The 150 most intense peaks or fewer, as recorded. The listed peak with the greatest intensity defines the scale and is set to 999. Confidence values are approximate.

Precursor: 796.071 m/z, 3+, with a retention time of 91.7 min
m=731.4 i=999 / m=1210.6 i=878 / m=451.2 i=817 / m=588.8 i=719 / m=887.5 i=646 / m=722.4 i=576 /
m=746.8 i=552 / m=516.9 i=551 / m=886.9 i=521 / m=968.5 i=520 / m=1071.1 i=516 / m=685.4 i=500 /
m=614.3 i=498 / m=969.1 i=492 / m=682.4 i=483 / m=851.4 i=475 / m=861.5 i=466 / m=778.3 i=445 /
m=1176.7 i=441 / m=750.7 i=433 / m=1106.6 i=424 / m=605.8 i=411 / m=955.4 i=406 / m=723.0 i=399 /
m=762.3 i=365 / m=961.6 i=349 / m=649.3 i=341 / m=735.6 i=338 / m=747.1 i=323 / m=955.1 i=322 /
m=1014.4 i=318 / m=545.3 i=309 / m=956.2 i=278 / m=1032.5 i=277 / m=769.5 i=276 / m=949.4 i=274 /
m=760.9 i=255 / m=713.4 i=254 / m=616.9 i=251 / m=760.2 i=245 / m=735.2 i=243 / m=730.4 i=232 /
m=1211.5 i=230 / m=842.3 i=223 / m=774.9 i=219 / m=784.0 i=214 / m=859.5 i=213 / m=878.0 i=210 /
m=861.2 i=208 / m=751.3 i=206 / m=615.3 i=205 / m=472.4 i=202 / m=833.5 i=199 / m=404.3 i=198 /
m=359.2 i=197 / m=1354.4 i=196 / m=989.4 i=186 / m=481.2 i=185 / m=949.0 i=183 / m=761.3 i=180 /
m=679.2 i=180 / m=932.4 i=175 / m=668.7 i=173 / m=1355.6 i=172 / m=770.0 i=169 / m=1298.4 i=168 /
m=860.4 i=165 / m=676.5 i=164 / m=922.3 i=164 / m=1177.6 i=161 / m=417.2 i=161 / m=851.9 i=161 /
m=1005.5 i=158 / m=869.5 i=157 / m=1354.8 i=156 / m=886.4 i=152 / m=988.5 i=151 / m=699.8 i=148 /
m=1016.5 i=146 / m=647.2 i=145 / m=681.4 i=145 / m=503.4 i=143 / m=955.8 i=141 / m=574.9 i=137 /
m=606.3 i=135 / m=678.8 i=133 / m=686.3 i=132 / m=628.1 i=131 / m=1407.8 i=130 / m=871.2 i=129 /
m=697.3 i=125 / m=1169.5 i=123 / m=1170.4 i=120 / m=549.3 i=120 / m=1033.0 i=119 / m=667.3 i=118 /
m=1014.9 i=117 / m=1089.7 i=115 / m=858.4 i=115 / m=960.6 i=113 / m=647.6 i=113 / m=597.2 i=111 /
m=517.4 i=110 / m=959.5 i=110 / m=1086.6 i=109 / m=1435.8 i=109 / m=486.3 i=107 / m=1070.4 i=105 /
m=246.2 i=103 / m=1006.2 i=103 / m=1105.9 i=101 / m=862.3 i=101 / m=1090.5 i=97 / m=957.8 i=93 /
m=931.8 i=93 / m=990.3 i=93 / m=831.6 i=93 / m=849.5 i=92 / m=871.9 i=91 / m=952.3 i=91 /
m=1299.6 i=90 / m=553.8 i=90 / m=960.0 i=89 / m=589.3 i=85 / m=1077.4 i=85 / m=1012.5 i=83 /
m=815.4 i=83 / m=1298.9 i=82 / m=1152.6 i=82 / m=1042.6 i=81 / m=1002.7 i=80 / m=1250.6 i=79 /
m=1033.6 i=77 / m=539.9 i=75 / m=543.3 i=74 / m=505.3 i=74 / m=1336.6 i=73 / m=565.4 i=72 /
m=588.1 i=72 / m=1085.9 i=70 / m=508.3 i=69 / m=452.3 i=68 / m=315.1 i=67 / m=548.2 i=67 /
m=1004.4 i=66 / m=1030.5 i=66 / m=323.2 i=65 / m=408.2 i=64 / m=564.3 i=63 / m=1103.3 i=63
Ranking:
* (tmtpro)-VVGSWQAGSPDEALAYFER (prob. 99%)
PTMs: a TMTpro tag on the N-terminus
Chemical formula: C102[13C]7H161N25[15N]2O33
Intensity explained: 29%
Bonds covered: 12 of 18
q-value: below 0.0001
Species: Streptomyces formicae
Measured neutral mass: 2385.191 Da
Peak labels: 404.3 = b1; 451.2 = y3; 452.3 = y3 isotope; 503.4 = b2; 588.8 = b9 2+; 605.8 = y10 2+; 614.3 = y4; 615.3 = y4 isotope; 649.3 = y11 2+; 667.3 = y5-H2O; 685.4 = y5; 686.3 = y5 isotope; 713.4 = y13 2+; 833.5 = b5; 851.4 = b14 2+; 869.5 = y7; 886.9 = b15 2+; 961.6 = b6; 968.5 = b16 2+; 1032.5 = b7; 1089.7 = b8; 1090.5 = b8 isotope; 1106.6 = b18 2+; 1176.7 = b9; 1177.6 = b9 isotope; 1210.6 = y10; 1211.5 = y10 isotope; 1336.6 = y12-H2O

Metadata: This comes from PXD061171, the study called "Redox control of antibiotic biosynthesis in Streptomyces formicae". Source species: Streptomyces formicae. The sample: material: whole-cell biomass; medium: SFM agar; time: 5 days growth. The peptides come from proteins digested with trypsin. Instrument used: Orbitrap Eclipse. Fragmentation used: CID. Low-resolution MS/MS; allow 0.5 m/z on fragment masses.